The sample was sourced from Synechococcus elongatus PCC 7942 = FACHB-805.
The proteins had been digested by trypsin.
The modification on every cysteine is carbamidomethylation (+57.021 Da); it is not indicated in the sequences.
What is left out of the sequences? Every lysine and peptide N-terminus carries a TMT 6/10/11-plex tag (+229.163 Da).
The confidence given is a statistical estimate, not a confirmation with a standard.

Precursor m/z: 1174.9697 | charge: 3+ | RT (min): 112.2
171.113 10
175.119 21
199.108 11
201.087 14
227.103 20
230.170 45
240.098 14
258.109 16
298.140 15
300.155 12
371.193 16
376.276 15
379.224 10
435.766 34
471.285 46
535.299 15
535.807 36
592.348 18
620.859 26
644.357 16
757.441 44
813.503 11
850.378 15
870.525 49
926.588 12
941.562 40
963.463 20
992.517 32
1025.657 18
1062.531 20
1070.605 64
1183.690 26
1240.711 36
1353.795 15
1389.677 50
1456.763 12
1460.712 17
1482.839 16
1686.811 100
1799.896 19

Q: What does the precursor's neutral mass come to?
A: 3521.887 Da, which is the difference m/z − 1.00728 multiplied by 3.

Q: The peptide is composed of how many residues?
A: Peptide length = 30 residues.

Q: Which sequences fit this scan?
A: AQQSLLAELGIEQILPEAPNADNTLENFVR (fairly confident, 90%)

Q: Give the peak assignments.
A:
ion	m/z
y15	1686.811
b8	1070.605
y12	1389.677
b6	870.525
intact tag	230.170
b5	757.441
b7	941.562
b10	1240.711
y8	992.517
b9	1183.690
y1	175.119
int PE	227.103
y16	1799.896
y13	1460.712
b12	1482.839
b4	644.357
int IEQ	371.193
int EQ	258.109
int PEA	298.140
y4	535.299
b11	1353.795
int AE	201.087
int EQ-H2O	240.098
int ELG	300.155
int PE-CO	199.108
int LG	171.113

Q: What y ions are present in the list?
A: y1, y4, y8, y12, y13, y15 and y16.

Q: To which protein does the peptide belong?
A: Polyribonucleotide nucleotidyltransferase (pnp, Q31KE9), residues 216 to 245 (shared; other genes: 1).

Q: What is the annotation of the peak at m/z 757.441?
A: Peak at m/z 757.441, assigned b5: the first 5 residues (AQQSL), charge 1+.